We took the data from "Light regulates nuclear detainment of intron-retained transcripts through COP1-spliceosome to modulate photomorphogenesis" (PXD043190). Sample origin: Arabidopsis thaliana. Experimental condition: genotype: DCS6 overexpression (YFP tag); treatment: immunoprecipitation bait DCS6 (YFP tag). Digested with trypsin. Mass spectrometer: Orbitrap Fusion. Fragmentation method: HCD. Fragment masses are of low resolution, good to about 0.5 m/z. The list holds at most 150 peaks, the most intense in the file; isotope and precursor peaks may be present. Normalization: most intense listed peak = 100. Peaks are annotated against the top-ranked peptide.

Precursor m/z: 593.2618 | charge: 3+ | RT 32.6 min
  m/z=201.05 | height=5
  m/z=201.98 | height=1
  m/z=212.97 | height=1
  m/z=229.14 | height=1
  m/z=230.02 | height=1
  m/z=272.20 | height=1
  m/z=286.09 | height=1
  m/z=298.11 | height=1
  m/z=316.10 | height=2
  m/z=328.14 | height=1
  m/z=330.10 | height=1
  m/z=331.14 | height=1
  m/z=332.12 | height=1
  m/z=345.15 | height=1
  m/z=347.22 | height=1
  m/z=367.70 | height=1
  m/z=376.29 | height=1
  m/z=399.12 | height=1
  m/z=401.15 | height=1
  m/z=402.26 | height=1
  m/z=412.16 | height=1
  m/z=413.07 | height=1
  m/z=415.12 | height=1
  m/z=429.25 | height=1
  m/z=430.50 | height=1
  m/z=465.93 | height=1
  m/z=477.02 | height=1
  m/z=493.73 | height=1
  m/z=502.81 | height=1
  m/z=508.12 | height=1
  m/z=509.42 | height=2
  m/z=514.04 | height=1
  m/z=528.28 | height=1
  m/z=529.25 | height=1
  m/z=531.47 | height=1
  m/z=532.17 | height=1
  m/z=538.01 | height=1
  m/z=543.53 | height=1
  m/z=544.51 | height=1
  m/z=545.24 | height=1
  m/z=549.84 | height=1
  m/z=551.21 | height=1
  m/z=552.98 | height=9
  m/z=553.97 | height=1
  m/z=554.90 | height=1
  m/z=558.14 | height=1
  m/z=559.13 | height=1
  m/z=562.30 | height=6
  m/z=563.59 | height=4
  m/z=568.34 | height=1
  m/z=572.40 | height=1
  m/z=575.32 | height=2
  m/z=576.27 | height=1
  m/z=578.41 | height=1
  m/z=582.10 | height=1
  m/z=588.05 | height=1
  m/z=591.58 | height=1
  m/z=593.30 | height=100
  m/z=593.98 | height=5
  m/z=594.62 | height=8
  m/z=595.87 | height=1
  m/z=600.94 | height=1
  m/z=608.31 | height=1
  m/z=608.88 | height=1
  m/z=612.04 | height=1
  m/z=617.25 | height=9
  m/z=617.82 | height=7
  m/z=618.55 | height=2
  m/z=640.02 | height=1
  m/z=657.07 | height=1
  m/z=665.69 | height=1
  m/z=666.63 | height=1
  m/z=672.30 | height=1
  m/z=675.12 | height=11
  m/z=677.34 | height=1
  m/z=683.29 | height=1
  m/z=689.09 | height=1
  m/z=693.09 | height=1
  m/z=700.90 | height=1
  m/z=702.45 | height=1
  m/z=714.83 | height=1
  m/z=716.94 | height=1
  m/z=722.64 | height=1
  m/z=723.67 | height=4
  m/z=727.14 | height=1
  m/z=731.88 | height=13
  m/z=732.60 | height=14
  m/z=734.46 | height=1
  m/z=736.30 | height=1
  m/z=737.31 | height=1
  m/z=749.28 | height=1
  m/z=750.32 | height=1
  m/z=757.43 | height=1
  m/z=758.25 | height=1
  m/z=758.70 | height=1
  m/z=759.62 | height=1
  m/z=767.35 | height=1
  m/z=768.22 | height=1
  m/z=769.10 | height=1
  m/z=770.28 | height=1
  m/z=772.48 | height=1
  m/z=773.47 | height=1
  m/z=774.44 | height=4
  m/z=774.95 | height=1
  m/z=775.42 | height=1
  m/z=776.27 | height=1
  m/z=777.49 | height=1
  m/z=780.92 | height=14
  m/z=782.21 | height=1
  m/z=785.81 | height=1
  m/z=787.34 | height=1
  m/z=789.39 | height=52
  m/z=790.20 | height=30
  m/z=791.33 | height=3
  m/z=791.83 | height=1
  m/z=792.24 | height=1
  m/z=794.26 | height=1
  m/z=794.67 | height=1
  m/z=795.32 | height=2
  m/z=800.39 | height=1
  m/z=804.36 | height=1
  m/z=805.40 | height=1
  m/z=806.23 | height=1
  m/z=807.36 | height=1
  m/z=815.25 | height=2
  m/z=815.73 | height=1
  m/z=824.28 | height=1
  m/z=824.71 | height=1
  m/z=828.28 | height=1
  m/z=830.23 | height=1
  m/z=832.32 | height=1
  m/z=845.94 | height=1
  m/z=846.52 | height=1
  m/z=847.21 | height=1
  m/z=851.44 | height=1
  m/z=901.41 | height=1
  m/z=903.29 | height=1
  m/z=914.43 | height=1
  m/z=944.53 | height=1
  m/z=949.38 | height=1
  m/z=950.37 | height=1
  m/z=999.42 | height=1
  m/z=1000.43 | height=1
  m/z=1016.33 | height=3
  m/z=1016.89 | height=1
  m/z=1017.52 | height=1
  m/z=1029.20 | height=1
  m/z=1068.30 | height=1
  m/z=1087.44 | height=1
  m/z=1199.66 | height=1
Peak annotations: 201.05 is b2; 316.10 is b3; 509.42 is y8^2; 552.98 is y9^2; 562.30 is y4; 617.25 is y10^2; 675.12 is y11^2; 731.88 is y12^2; 774.44 is y6; 789.39 is y13^2; 845.94 is y14^2
Top hit: SLDNDESSRPDWSNR (almost certain)
Chemical formula: C71H108N24O30
Intensity explained: 30%
Bond coverage: 9 of 14
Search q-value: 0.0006
Measured neutral mass: 1776.764 Da
Residues the ladder does not order: S8-R9, P10-D11, W12-R15